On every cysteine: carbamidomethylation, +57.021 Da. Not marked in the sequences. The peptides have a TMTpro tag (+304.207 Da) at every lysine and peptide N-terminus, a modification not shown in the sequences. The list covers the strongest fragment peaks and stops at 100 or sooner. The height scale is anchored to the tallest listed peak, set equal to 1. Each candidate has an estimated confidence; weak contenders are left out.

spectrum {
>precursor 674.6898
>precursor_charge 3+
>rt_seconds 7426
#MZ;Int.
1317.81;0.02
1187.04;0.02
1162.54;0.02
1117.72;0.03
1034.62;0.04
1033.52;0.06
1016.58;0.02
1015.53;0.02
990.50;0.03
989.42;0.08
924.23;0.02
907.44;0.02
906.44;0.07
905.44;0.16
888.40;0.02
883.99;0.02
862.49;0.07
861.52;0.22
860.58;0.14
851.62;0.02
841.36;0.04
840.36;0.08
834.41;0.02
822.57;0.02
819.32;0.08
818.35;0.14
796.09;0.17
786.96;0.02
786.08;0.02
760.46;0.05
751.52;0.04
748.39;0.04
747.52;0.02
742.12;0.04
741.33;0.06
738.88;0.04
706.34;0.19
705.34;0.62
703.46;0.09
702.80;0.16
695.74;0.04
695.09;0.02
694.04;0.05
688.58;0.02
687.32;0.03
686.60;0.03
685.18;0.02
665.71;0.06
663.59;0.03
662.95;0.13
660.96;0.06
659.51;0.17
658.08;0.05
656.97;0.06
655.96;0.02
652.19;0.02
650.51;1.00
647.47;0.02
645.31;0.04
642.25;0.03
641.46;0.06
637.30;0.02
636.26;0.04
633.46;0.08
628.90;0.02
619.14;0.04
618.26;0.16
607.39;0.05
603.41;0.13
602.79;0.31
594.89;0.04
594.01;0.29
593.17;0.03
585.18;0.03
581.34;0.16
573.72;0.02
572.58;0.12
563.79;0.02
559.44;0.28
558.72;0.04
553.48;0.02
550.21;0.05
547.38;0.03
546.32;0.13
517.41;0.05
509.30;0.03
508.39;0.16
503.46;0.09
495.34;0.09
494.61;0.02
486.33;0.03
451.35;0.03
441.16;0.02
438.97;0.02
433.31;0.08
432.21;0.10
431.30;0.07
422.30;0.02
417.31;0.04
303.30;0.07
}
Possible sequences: {"QISN[Deamidated]LQQSISDAEQR": 0.90, "Q[Deamidated]ISNLQQSISDAEQR": 0.05}
Modifications: deamidation on N4 | Molecular formula: C77[13C]7H141N23[15N]2O32 | Theoretical neutral mass: 2021.0350 Da | Backbone bonds with an ion: 12 of 14 | Protein's organism: Homo sapiens | Order not shown by the fragments: Q1-I2, Q14-R15
Peak labels (top candidate):
b_9-H2O^2 650.51
y_6 705.34
b_8^2 602.79
b_8-H2O^2 594.01
b_7^2 559.44
b_5 861.52
y_6+i 706.34
b_9^2 659.51
b_12^2 796.09
y_10^2 581.34
y_8 905.44
y_5 618.26
y_9-H2O^2 508.39
b_10^2 702.80
y_7 818.35
b_13^2 860.58
b_2 546.32
y_3 432.21
b_6^2 495.34
b_3 633.46
b_6 989.42
y_7+i 819.32
y_8+i 906.44
b_5+i 862.49
y_2 303.30
y_9 1033.52
b_11^2 760.46
y_9^2 517.41
y_5+i 619.14
y_13^2 738.88
b_4 748.39
y_9+i 1034.62
y_6-H2O 687.32
b_2+i 547.38
b_6+i 990.50
b_7 1117.72
b_9 1317.81

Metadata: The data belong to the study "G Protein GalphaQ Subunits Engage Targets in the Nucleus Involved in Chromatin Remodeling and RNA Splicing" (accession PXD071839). The sample originates from Homo sapiens. Conditions of this sample: strain: HEK293A; material: cells; extract: streptavidin pulldown of biotinylated proteins; multiplexed conditions: Galphaq(Q209L)-TurboID, Galphaq(wild type)-TurboID, TurboID-CaaX control. Protease: trypsin. Spectra were acquired by CID fragmentation; the instrument was Orbitrap Fusion. Fragment tolerance: 0.5 m/z.